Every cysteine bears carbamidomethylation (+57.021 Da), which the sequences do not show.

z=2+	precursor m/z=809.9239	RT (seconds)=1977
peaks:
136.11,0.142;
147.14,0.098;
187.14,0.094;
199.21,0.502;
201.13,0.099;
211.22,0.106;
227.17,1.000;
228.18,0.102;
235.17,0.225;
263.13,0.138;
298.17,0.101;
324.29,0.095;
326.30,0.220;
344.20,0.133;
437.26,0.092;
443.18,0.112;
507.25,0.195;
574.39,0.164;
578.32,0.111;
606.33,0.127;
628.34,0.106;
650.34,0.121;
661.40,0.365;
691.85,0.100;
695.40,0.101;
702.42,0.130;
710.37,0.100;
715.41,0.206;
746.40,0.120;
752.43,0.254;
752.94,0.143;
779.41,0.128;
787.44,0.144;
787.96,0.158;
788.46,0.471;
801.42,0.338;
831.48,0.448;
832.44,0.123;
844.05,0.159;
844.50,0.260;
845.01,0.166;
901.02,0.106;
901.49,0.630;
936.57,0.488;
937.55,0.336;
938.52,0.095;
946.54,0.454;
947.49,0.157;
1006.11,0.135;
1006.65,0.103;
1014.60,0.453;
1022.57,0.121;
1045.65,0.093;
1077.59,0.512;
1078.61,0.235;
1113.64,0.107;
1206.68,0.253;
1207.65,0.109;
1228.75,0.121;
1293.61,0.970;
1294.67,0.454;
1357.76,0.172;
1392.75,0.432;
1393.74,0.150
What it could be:
  LLVSEMDGLSGQELK | 99%
Modifications: none
Theoretical neutral mass: 1617.8284 Da
Mass error: +3.0 ppm
Explained intensity: 49%
Backbone bonds with an ion: 9 of 14
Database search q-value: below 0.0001
Protein: histidine kinase (Nmar_1766, A9A3W2)
Labelled peaks:
  147.14 y1
  199.21 a2
  227.17 b2
  326.30 b3
  574.39 y5
  661.40 y6
  788.46 b7
  831.48 y8
  832.44 y8 iso1
  946.54 y9
  947.49 y9 iso1
  1045.65 b10
  1077.59 y10
  1078.61 y10 iso1
  1206.68 y11
  1207.65 y11 iso1
  1293.61 y12
  1294.67 y12 iso1
  1392.75 y13
  1393.74 y13 iso1

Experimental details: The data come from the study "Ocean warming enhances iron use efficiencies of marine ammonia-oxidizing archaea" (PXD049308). This sample is of Nitrosopumilus maritimus SCM1 origin. Sample details: strain: SCM1; material: whole cells; medium: trace metal clean medium with 1 mM ammonia. Enzyme: trypsin. Acquisition instrument: Orbitrap Fusion. MS2 resolution: low (0.5 m/z tolerance).